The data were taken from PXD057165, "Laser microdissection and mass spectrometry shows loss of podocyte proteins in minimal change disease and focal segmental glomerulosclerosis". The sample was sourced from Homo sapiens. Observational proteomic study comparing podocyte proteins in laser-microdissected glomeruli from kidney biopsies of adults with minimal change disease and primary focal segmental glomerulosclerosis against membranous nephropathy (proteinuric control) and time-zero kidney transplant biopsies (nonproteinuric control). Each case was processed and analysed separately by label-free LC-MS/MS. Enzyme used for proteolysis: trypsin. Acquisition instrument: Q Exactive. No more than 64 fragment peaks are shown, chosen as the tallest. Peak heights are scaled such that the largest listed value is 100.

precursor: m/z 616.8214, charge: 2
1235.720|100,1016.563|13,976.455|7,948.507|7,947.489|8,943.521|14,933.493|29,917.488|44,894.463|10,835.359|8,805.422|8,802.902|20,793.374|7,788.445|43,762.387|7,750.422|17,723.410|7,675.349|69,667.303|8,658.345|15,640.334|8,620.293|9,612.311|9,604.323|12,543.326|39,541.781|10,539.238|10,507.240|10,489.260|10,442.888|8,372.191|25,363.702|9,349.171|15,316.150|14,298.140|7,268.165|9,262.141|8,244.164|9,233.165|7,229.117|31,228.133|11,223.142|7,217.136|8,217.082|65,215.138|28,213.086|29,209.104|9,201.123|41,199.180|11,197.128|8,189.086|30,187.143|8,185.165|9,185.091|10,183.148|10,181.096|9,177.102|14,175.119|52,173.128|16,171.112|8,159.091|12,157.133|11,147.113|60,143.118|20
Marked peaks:
147.113	y1 +K
262.141	y2 +D
349.171	y3 +S
604.323	y6 +AAL
788.445	y8 +LA
917.488	y9 +E
1016.563	y10 +V
217.082	b2 +SE
316.150	b3 +V
658.345	y7-NH3
298.140	b3-H2O
189.086	a2
Proposed peptide: SEVELAAALSDK - 99%
Calculated mass: 1231.6296 Da
Matched intensity: 28%
Bonds covered: 7 of 11
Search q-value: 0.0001
From protein: Lamin-B2 (LMNB2, Q03252)
Residues: 159-170
Protein's organism: Homo sapiens
Neutral mass: 1231.628 Da
Order not shown by the fragments: S1-E2, L5-A6, A7-L9